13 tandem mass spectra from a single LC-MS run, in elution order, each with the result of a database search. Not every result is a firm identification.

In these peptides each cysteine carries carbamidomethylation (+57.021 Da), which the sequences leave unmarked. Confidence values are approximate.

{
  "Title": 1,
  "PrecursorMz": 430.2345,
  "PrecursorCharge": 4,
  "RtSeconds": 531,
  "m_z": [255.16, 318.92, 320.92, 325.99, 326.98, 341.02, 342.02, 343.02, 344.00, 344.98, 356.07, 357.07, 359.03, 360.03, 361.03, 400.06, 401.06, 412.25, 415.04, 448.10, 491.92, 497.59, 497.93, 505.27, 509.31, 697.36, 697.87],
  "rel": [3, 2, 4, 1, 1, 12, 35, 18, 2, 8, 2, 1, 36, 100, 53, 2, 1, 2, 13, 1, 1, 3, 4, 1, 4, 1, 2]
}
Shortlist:
* VKPPQDHIEQAEAKK [60%]
Peak labels: y12 2+ at 697.36 | y13 3+ at 497.59 | y13 3+ isotope at 497.93 | y12 2+ isotope at 697.87

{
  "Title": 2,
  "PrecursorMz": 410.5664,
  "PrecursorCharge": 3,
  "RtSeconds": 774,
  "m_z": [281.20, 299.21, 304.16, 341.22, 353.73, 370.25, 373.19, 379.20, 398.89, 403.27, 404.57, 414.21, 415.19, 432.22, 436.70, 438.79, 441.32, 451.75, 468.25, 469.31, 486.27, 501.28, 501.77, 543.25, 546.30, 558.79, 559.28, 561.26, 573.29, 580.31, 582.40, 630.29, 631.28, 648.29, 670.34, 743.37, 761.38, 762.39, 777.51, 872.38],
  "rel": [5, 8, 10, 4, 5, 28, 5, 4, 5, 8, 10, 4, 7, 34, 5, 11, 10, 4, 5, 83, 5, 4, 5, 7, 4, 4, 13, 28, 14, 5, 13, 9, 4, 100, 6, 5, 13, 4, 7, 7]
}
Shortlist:
* KAVAVLSEQER [99%]
Modified residues: none
Monoisotopic mass: 1228.6776 Da
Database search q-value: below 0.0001
Stretches of unproven order: K1-V3, E10-R11
Peak labels: y2 at 304.16 | y3 at 432.22 | y4 at 561.26 | y5 at 648.29 | y6 at 761.38 | b3 at 299.21 | b4 at 370.25 | b5 at 469.31 | b6 at 582.40 | y3-H2O at 414.21 | y4-H2O at 543.25 | y5-H2O at 630.29 | y6-H2O at 743.37 | b3-H2O at 281.20 | a5 at 441.32 | int AVAV at 341.22

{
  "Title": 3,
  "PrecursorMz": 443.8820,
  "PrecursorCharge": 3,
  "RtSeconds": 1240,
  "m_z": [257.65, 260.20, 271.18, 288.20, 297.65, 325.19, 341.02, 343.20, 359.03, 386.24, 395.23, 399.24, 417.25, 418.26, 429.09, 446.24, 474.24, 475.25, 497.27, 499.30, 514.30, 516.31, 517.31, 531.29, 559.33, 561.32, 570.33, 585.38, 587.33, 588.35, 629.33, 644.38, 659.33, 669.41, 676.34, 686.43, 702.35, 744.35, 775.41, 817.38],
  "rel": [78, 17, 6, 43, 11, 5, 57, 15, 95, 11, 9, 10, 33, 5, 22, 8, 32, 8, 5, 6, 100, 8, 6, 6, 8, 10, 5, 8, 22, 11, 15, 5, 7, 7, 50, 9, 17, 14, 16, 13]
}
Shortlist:
* AGGVEAWHAEFR [60%]
Peak labels: y5 at 659.33

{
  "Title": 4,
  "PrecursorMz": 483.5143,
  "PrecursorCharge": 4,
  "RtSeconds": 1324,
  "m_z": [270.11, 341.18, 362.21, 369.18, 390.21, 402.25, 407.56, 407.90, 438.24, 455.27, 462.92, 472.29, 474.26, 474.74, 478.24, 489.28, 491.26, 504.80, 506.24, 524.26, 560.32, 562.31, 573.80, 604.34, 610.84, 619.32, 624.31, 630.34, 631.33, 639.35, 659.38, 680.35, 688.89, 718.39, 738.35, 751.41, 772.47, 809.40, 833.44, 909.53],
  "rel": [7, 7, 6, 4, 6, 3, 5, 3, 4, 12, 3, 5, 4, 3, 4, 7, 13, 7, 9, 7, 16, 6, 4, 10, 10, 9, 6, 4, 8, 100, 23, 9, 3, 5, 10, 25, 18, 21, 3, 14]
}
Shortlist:
* EKLTLAEAELEAADKTAK [60%]
Peak labels: y5 at 562.31 | y8 at 833.44 | y11 2+ at 573.80

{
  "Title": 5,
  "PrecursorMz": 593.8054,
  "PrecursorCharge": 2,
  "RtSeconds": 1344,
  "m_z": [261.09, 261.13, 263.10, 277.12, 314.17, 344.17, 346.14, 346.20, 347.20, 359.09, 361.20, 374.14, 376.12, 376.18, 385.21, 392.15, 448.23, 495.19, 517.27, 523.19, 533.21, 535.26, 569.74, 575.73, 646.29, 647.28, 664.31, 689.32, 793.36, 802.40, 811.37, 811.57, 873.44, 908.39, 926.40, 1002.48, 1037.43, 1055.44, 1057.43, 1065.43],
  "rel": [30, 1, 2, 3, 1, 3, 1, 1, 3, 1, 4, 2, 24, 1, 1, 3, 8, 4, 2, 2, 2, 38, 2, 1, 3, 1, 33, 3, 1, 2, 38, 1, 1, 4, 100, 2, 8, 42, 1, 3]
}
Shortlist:
* AIEALGDIGDGR [90%]
Modified residues: none
Monoisotopic mass: 1185.5990 Da
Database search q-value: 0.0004
Stretches of unproven order: A1-I2, G6-D7, I8-R12
Peak labels: y5 at 517.27 | y7 at 689.32 | y8 at 802.40 | y9 at 873.44 | y10 at 1002.48 | b3 at 314.17 | b4 at 385.21
Probable second peptide in the scan: MEDFESSWR/2 at m/z 593.75, with b2 at 261.09 | y2 at 361.20 | b3 at 376.12 | y3 at 448.23 | b4 at 523.19 | y4 at 535.26 | y5 at 664.31 | y6 at 811.37 | y7 at 926.40 | y8 at 1055.44

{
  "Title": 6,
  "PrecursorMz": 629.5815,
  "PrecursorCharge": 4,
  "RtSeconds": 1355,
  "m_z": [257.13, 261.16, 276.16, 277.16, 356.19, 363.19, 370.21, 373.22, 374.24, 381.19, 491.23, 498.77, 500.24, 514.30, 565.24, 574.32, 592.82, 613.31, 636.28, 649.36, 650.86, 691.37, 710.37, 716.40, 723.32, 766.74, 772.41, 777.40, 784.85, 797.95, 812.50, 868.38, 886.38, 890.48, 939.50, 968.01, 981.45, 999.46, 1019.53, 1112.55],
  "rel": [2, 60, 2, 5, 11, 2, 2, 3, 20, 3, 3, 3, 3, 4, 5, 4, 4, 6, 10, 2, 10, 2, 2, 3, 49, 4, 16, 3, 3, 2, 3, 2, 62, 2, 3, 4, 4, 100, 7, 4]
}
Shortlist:
* TVSVGHGPDAPSLLVAGRPVEAEEK [90%]
Modified residues: none
Monoisotopic mass: 2514.3078 Da
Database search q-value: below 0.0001
Stretches of unproven order: T1-V2, S3-V4, P8-A10, P11-L13, V15-E23, E24-K25
Peak labels: y2 at 276.16 | y11 2+ at 592.82 | y12 2+ at 649.36 | y15 2+ at 797.95 | y18 2+ at 939.50 | y19 2+ at 968.01 | y20 3+ at 691.37 | y21 3+ at 710.37 | y23 3+ at 772.41
Probable second peptide in the scan: FILYSASDESK/2 at m/z 630.31, with b2 at 261.16 | y3 at 363.19 | b3 at 374.24 | y5 at 565.24 | y6 at 636.28 | y7 at 723.32 | y8 at 886.38 | y9 at 999.46 | y10 at 1112.55

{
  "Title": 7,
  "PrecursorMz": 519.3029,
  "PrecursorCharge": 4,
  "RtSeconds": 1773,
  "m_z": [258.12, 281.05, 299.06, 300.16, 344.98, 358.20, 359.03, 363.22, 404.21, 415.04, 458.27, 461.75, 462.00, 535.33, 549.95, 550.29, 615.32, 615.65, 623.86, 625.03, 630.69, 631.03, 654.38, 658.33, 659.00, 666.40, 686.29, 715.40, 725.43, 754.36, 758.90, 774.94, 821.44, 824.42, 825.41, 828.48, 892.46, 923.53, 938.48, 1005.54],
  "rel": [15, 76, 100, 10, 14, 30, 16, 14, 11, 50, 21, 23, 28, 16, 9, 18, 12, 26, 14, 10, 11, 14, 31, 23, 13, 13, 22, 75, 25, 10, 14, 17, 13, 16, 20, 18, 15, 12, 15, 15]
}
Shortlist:
* IAEVLHINDLKLPEGVSVK [90%]
Modified residues: none
Monoisotopic mass: 2073.1834 Da
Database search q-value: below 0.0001
Stretches of unproven order: E3-L5, H6-D9, L10-K11, P13-K19
Peak labels: y7 at 715.40 | y7 2+ at 358.20 | y8 at 828.48 | y10 2+ at 535.33 | y14 2+ at 774.94 | y17 3+ at 630.69 | y18 3+ at 654.38 | b9 at 1005.54 | b11 2+ at 623.86 | int AEV at 300.16 | y17 3+ isotope at 631.03

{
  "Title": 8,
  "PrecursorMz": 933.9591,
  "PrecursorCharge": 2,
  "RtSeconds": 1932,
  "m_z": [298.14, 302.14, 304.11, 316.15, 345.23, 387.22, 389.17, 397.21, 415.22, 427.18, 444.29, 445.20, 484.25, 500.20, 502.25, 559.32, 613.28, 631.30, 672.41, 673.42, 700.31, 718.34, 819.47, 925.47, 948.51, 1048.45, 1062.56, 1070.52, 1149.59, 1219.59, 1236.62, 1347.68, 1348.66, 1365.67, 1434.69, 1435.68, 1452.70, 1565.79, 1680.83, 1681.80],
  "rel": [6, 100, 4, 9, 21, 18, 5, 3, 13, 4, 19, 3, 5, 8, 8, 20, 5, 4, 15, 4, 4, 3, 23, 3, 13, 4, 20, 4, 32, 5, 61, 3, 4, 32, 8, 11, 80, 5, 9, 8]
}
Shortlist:
* SVDISESSNEFLDVVAR [99%]
Modified residues: none
Monoisotopic mass: 1865.9007 Da
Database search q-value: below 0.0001
Stretches of unproven order: S1-D3, V15-R17
Peak labels: y3 at 345.23 | y4 at 444.29 | y5 at 559.32 | y6 at 672.41 | y7 at 819.47 | y8 at 948.51 | y9 at 1062.56 | y10 at 1149.59 | y11 at 1236.62 | y12 at 1365.67 | y13 at 1452.70 | y14 at 1565.79 | b3 at 302.14 | b4 at 415.22 | b5 at 502.25 | b6 at 631.30 | y11-NH3 at 1219.59 | y13-H2O at 1434.69 | y13-NH3 at 1435.68 | y13-NH3 2+ at 718.34 | b4-H2O at 397.21 | b5-H2O at 484.25 | b6-H2O at 613.28 | b7-H2O at 700.31 | a4 at 387.22 | int DIS-H2O at 298.14 | int SES at 304.11 | int DIS at 316.15 | int DISE at 445.20

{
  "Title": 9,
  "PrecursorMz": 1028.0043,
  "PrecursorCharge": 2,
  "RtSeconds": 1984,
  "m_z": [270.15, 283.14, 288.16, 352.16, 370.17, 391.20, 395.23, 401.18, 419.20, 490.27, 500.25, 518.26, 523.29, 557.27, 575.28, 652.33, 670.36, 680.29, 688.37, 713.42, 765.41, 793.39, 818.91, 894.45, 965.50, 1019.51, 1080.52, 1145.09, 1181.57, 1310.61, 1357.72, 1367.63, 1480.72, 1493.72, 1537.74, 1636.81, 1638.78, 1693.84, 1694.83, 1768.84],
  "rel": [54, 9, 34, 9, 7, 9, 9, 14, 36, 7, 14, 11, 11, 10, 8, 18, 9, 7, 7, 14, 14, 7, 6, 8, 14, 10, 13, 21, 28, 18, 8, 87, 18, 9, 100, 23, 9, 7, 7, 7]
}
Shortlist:
* TSVMVGLGETDAELEQTFK [99%]
Modified residues: none
Monoisotopic mass: 2053.9878 Da
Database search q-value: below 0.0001
Stretches of unproven order: T1-V3, T17-K19
Peak labels: y3 at 395.23 | y4 at 523.29 | y5 at 652.33 | y6 at 765.41 | y7 at 894.45 | y8 at 965.50 | y9 at 1080.52 | y10 at 1181.57 | y11 at 1310.61 | y12 at 1367.63 | y13 at 1480.72 | y14 at 1537.74 | y15 at 1636.81 | y15 2+ at 818.91 | b3 at 288.16 | b4 at 419.20 | b5 at 518.26 | b6 at 575.28 | b7 at 688.37 | b3-H2O at 270.15 | b4-H2O at 401.18 | b5-H2O at 500.25 | b6-H2O at 557.27 | b7-H2O at 670.36 | a4 at 391.20 | a5 at 490.27
Probable second peptide in the scan: NPASYFLPQGSIITVNDGDEIHPGEVIAK/3 at m/z 1027.85, with b3 at 283.14 | b4 at 370.17 | y7 at 713.42 | b7 at 793.39 | y14 at 1493.72 | y16 at 1693.84

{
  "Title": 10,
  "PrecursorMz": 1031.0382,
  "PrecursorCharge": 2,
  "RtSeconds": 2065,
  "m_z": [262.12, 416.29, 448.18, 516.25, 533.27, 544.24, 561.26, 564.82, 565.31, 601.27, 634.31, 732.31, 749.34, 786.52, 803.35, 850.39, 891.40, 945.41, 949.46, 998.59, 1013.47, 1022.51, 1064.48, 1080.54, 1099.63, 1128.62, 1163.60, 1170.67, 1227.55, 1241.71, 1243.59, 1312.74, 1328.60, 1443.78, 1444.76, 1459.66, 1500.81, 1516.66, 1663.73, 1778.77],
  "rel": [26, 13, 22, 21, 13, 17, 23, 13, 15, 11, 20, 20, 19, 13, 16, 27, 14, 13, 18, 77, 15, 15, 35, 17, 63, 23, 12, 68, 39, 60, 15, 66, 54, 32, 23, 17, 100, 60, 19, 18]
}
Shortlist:
* GEFNIGMAAATPDGLTVAVVK [99%]
Modified residues: none
Monoisotopic mass: 2060.0612 Da
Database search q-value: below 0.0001
Stretches of unproven order: G1-N4, P12-D13, G14-V17, A18-K21
Peak labels: y4 at 416.29 | y8 at 786.52 | y10 at 998.59 | y11 at 1099.63 | y12 at 1170.67 | y13 at 1241.71 | y14 at 1312.74 | y15 at 1443.78 | y16 at 1500.81 | b4 at 448.18 | b5 at 561.26 | b7 at 749.34 | b9 at 891.40 | b5-NH3 at 544.24 | b6-NH3 at 601.27 | b7-NH3 at 732.31 | b8-NH3 at 803.35 | b10-NH3 at 945.41 | a5 at 533.27 | precursor-NH3 2+ at 1022.51 | int FN at 262.12
Probable second peptide in the scan: GILDFGMTYDVTDATTGER/2 at m/z 1031.48, with y6 at 634.31 | y8 at 850.39 | y9 at 949.46 | y10 at 1064.48 | y11 at 1227.55 | y12 at 1328.60 | y14 at 1516.66 | y15 at 1663.73

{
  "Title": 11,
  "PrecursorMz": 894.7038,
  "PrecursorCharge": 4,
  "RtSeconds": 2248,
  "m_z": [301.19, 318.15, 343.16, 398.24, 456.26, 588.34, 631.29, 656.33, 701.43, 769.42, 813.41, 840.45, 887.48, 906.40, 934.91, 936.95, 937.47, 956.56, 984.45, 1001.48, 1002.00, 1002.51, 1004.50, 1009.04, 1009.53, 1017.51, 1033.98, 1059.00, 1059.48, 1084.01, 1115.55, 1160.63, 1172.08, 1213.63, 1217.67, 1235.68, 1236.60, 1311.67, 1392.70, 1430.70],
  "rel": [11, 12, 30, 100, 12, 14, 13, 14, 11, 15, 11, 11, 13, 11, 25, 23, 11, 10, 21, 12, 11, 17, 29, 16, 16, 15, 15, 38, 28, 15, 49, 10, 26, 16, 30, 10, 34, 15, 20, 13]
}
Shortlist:
* ITQDGIFLEQLEADPAKYLPETTDGELGGEVVK [60%]
Peak labels: y6 at 588.34 | y7 at 701.43 | y9 at 887.48 | y10 at 1002.51 | y14 at 1430.70 | y19 2+ at 1002.00 | b9 at 1017.51 | y26-NH3 2+ at 1392.70

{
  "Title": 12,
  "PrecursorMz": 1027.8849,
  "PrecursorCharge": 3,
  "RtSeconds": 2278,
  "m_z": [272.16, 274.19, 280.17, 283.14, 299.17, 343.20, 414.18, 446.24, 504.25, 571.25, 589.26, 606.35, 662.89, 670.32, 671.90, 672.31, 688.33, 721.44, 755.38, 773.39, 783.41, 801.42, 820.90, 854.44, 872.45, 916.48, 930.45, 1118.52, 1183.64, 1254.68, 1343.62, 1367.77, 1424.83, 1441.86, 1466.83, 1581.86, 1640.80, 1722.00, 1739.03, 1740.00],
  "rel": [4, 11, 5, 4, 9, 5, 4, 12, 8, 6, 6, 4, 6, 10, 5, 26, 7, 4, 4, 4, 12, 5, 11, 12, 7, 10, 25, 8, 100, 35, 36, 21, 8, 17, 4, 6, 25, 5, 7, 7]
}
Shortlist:
* QAVQGIAPLHITLVPSLPQGMPLTDDDVR [90%]
Modified residues: none
Monoisotopic mass: 3080.6329 Da
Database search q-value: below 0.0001
Stretches of unproven order: Q1-V3, Q4-L13, P15-L17, P18-Q19, G20-M21, P22-D25, V28-R29
Peak labels: y2 at 274.19 | y4 at 504.25 | y8 at 930.45 | y10 at 1118.52 | y12 at 1343.62 | y12 2+ at 672.31 | y15 at 1640.80 | y15 2+ at 820.90 | b3 at 299.17 | b13 2+ at 671.90 | b14 at 1441.86 | b14 2+ at 721.44 | b17 at 1739.03 | b12-H2O 2+ at 606.35 | b13-H2O 2+ at 662.89 | b14-NH3 at 1424.83 | b17-NH3 at 1722.00 | int PQG at 283.14 | int PQGM at 414.18

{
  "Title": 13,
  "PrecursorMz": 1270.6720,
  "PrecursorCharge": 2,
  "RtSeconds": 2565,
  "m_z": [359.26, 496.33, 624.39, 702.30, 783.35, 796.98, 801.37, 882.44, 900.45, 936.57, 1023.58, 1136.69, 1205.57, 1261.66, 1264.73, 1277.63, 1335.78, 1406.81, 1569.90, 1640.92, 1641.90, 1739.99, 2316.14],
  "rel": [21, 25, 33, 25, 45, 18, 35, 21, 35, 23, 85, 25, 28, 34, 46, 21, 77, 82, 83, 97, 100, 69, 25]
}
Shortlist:
* EGETGIDVVAYAAQISAQLGAHVIK [99%]
Modified residues: none
Monoisotopic mass: 2539.3282 Da
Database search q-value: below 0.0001
Stretches of unproven order: E1-D7, A17-L19, G20-A21, V23-K25
Peak labels: y3 at 359.26 | y4 at 496.33 | y6 at 624.39 | y9 at 936.57 | y10 at 1023.58 | y11 at 1136.69 | y12 at 1264.73 | y13 at 1335.78 | y14 at 1406.81 | y15 at 1569.90 | y16 at 1640.92 | y17 at 1739.99 | b7 at 702.30 | b8 at 801.37 | b12 at 1205.57 | b8-H2O at 783.35 | b9-H2O at 882.44 | precursor-H2O 2+ at 1261.66

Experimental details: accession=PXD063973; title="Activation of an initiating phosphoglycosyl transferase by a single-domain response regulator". The sample analysed here came from Myxococcus xanthus DK 1622. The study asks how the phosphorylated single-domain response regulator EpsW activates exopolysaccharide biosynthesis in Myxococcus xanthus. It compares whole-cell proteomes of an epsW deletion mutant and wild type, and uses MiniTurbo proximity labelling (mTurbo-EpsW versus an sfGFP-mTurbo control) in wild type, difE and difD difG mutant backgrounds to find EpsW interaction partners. Recorded for this sample: strain: DK1622 background; material: cells. Digestion of the proteins employed trypsin. The fragmentation method was HCD, and the measurements were made on Orbitrap Exploris 480.